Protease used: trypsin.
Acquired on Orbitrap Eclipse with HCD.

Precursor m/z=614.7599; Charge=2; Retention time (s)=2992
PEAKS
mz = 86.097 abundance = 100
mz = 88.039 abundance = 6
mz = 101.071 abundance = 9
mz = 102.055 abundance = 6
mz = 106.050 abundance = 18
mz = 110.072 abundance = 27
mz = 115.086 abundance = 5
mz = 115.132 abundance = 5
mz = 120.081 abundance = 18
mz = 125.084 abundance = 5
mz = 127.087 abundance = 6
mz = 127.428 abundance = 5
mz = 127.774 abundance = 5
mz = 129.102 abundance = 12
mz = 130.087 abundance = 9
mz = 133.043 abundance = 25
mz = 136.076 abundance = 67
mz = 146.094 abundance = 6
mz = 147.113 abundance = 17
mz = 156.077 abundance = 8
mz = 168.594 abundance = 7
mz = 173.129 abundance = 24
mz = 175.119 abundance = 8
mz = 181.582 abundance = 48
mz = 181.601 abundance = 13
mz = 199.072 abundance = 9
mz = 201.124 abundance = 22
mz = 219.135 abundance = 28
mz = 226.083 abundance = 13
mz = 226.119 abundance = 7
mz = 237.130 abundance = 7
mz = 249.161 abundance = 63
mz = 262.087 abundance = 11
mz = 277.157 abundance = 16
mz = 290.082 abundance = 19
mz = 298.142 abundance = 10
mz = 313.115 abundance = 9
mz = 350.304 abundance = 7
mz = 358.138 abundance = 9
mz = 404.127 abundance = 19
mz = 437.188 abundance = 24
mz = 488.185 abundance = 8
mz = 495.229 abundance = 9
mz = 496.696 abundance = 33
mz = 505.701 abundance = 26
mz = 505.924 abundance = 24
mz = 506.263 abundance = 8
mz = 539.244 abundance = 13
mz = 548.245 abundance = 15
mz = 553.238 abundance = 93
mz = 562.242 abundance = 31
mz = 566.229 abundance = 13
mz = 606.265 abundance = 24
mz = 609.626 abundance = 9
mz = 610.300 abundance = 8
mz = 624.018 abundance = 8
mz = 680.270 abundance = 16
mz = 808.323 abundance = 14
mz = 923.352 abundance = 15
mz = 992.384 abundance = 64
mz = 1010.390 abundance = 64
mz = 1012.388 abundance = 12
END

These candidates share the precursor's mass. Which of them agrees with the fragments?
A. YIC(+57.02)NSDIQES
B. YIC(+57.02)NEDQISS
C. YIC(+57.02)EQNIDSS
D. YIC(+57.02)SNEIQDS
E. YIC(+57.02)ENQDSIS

E - YIC(+57.02)ENQDSIS. Matched b and y ions: 3 for A, 5 for B, 5 for C, 3 for D and 9 for E.

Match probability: 99%
Peak annotations: imm(L/I) at 86.097; y1-H2O at 88.039; imm(Q) at 101.071; imm(E) at 102.055; y1 at 106.050; imm(C(cam)) at 133.043; imm(Y) at 136.076; y2-H2O at 201.124; y2 at 219.135; a2 at 249.161; internal-C(+57.02)E-CO at 262.087; b2 at 277.157; internal-C(+57.02)E at 290.082; internal-NQD at 358.138; internal-C(+57.02)EN at 404.127; b3 at 437.188; b4 at 566.229; b5 at 680.270; b6 at 808.323; b7 at 923.352; b8-H2O at 992.384; b8 at 1010.390